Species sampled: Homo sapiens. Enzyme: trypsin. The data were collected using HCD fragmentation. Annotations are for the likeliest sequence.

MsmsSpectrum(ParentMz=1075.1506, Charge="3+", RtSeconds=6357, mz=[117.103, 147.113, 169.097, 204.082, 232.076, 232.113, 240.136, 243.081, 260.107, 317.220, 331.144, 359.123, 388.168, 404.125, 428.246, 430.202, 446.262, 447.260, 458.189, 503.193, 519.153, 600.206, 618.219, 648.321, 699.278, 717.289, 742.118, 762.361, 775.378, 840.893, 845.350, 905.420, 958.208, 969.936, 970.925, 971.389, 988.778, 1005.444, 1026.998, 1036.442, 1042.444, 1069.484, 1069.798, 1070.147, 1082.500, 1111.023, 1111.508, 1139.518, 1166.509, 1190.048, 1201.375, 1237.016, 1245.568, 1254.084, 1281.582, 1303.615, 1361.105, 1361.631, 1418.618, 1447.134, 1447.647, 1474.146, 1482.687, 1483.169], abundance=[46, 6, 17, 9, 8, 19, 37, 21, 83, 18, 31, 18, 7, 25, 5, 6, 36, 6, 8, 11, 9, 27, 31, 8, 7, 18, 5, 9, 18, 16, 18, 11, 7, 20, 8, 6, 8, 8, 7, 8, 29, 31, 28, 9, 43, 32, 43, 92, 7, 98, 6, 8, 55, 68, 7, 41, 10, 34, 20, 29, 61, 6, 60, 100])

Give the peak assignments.
- 147.113: y1 +K
- 317.220: y3 +GL
- 446.262: y4 +E
- 648.321: y6 +SD
- 762.361: y7 +N
- 1166.509: y11
- 775.378: y14 2+ +RIN
- 840.893: y15 2+ +M
- 905.420: y16 2+ +E
- 969.936: y17 2+ +E
- 1005.444: y18 2+ +A
- 1082.500: y20 2+ +PG
- 1111.023: y21 2+ +G
- 1139.518: y22 2+ +G
- 1190.048: y23 2+ +T
- 1254.084: y24 2+ +Q
- 1303.615: y25 2+ +V
- 1361.105: y26 2+ +D
- 1418.618: y27 2+ +D
- 1447.134: y28 2+ +G
- 1482.687: y29 2+ +A
- 988.778: y29 3+
- 260.107: b2 +VC[Carbamidomethyl]
- 331.144: b3 +A
- 388.168: b4 +G
- 503.193: b5 +D
- 618.219: b6 +D
- 717.289: b7 +V
- 845.350: b8 +Q
- 428.246: y4-H2O
- 1245.568: y24-NH3 2+
- 1474.146: y29-NH3 2+
- 600.206: b6-H2O
- 699.278: b7-H2O
- 1042.444: b11-H2O
- 232.113: a2
- 1069.484: p-NH3 3+
- 204.082: int C[Carbamidomethyl]A-CO
- 232.076: int C[Carbamidomethyl]A
- 359.123: int AGDD
- 404.125: int C[Carbamidomethyl]AGD
- 458.189: int DDVQ
- 1447.647: y28 2+ 13C

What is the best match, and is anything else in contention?
VC[Carbamidomethyl]AGDDVQTGGPGAEEMRINSSTENSDEGLK
Conf.: firm